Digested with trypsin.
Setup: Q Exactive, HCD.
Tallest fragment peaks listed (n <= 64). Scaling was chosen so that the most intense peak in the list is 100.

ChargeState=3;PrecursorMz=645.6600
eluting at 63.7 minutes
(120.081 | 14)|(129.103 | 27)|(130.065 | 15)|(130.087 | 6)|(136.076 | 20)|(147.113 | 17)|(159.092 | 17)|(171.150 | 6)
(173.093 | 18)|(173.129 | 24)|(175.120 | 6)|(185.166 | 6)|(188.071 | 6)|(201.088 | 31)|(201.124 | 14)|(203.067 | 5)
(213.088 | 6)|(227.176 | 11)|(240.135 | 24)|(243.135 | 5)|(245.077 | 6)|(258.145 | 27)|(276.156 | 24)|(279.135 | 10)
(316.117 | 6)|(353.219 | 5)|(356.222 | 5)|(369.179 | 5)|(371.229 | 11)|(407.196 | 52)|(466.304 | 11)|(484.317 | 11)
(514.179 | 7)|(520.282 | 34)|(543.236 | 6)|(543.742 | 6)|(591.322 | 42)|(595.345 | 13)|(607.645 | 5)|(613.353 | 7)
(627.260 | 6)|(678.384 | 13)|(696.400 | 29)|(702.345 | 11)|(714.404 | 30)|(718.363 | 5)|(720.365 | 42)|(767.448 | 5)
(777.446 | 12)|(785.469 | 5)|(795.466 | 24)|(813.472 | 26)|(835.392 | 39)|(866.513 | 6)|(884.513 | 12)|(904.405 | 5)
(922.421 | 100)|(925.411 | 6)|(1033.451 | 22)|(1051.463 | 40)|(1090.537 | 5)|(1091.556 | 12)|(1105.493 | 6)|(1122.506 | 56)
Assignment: EKLLETVAESDEALMEK
Chance of being right: 0.99
Modified residues: none; Chemical formula: C82H139N19O32S; Theoretical neutral mass: 1933.9554 Da; Bonds covered: 15 of 16; Measured neutral mass: 1933.958 Da; Residues the ladder does not order: E1-K2
Ion assignments: 922.421: y8, 1122.506: y10, 407.196: y3, 720.365: y6, 591.322: y5, 1051.463: y9, 835.392: y7, 520.282: y4, 201.088: internal-AE, 714.404: b6, 696.400: b6-H2O, 258.145: b2, 129.103: y1-H2O, 813.472: b7, 173.129: internal-TV-CO, 240.135: b2-H2O, 276.156: y2, 795.466: b7-H2O, 1033.451: y9-H2O, 173.093: internal-AE-CO, 147.113: y1, 130.065: y2-NH3^2, 201.124: internal-TV, 595.345: b5-H2O, 884.513: b8, 702.345: y6-H2O, 466.304: b4-H2O, 484.317: b4, 227.176: internal-LL, 371.229: b3, 613.353: b5, 245.077: internal-DE, 316.117: internal-DEA, 130.087: y1-NH3, 904.405: y8-H2O, 203.067: internal-SD, 356.222: internal-LLE, 353.219: b3-H2O, 243.135: internal-LE